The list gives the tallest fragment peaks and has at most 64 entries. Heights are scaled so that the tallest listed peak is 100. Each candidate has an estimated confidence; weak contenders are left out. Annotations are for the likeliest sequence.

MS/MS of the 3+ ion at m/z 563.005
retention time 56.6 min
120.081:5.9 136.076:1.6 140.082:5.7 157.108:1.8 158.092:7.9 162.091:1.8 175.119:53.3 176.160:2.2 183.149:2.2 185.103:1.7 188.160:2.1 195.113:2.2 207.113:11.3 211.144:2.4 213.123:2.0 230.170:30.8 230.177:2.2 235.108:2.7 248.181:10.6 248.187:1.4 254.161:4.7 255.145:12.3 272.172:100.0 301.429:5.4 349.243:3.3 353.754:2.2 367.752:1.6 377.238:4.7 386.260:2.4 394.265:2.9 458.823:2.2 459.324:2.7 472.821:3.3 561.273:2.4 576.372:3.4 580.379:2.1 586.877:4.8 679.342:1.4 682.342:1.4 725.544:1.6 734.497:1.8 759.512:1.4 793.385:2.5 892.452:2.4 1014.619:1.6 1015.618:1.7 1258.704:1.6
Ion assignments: 175.119 y1+; 272.172 y2+; 377.238 b1+; 734.497 b2+; 367.752 b2++; 472.821 b4++; 586.877 b6++; 157.108 y1-H2O+; 158.092 y1-NH3+; 254.161 y2-H2O+; 255.145 y2-NH3+; 349.243 a1+; 183.149 internal-PL-CO; 211.144 internal-PL; 120.081 imm(F); 230.170 tag ion
Peptide: [TMT6plex]-FK[TMT6plex]PLLDAGDPR
Probability: 99%
Other contenders: none
Modifications: a TMT 6/10/11-plex tag on the N-terminus and a TMT 6/10/11-plex tag on K2; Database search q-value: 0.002; Protein: Ankyrin repeat domain-containing protein SOWAHA (Sowaha, Q8BLS7); Residues: 41-51; Observed mass: 1685.993 Da; Order taken from the database: P3-L4, L5-D6, A7-D9

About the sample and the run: The sample derives from Mus musculus. The digesting enzyme was trypsin. Fragmentation by HCD; spectra measured on Q Exactive HF.